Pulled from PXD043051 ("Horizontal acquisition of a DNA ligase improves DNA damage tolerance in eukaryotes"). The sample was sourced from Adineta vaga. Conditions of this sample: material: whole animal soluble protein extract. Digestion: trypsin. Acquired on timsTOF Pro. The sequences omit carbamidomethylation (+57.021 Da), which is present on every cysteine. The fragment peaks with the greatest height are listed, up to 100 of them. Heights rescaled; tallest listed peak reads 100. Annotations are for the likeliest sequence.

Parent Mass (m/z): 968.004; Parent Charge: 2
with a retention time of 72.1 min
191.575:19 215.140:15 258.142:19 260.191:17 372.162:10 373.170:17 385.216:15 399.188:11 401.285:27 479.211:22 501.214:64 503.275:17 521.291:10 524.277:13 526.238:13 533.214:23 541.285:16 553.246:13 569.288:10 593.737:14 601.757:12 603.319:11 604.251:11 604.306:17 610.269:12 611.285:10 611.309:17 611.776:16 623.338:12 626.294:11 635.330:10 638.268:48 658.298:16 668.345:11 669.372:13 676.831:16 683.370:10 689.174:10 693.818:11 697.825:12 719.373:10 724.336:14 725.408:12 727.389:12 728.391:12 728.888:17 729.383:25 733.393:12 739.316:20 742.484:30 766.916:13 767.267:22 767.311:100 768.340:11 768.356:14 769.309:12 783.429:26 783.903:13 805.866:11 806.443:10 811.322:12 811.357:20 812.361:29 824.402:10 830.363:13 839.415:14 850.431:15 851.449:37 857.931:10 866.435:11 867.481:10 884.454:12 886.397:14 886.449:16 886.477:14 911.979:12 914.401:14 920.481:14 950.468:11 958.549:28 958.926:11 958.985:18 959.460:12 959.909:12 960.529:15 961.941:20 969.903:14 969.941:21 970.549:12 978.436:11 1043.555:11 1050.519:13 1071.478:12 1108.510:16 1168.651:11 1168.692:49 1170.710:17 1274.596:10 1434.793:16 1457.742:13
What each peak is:
401.285 → y3
742.484 → y6
958.549 → y8
1168.692 → y10
1434.793 → y12
886.477 → y15(2+)
372.162 → b3
501.214 → b4
638.268 → b5
767.311 → b6
824.402 → b14(2+)
610.269 → a5
739.316 → a6
958.985 → p-H2O(2+)
533.214 → int(HEHE)
Putative IDs:
1. YAHEHEPITN(+0.98)LIDIIR - 0.95
Modified residues: deamidation on N10
Chemical formula: C87H135N23O27
Monoisotopic mass: 1933.9898 Da
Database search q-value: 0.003
Precursor neutral mass: 1933.993 Da
Residues the ladder does not order: A2-H3, P7-I8, T9-N10, L11-D13, I15-R16